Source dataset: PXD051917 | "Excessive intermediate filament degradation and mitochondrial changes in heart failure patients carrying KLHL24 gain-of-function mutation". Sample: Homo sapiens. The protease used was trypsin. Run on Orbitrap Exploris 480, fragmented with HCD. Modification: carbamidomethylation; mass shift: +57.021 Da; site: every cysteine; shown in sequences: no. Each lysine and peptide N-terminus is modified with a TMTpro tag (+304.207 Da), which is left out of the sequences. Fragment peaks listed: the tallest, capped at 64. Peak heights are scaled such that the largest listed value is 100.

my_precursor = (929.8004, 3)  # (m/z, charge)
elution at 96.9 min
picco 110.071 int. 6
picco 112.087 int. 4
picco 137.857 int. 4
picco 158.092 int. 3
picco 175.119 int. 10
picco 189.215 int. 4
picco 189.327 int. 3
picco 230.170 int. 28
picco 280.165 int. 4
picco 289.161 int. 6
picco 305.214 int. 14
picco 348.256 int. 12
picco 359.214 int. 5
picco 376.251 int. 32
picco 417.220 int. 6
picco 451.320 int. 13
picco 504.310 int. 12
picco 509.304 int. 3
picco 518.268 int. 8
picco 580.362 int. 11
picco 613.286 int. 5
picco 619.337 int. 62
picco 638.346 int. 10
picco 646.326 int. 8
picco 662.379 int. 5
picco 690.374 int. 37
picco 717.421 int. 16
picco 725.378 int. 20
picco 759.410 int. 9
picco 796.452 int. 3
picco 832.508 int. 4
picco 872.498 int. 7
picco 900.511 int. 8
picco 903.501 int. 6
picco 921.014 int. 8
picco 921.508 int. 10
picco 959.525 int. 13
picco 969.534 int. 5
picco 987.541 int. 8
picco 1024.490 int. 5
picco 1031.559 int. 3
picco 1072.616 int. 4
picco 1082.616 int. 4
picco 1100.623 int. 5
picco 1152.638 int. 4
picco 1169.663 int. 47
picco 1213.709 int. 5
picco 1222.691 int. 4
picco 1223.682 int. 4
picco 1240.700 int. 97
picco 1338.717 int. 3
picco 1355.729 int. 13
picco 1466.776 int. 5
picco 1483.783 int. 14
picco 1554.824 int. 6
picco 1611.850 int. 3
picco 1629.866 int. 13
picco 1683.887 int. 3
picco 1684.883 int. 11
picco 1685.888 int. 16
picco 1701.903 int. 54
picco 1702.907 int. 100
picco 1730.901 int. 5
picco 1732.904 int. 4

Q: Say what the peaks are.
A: 451.320 = y1 +K, 580.362 = y2 +E, 717.421 = y3 +H, 359.214 = y3++, 903.501 = y4 +W, 1031.559 = y5 +Q, 509.304 = b2 +GF, 638.346 = b3 +E, 725.378 = b4 +S, 1024.490 = b7 +PSD, 1240.700 = y7-NH3, 110.071 = H immonium, 305.214 = intact tag

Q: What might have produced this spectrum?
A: GFESPSDNSSAM[Oxidation]LLQWHEK 0.99
Probable co-eluting peptide: AQDAPLSLLQTQGGR, charge 2, m/z 930.02; its peaks: 175.119 = y1, 289.161 = y3, 417.220 = y4, 504.310 = b2, 518.268 = y5, 619.337 = b3, 646.326 = y6, 690.374 = b4, 759.410 = y7, 872.498 = y8, 900.511 = b6, 959.525 = y9, 987.541 = b7, 1072.616 = y10, 1100.623 = b8, 1169.663 = y11, 1213.709 = b9, 1355.729 = y13, 1483.783 = y14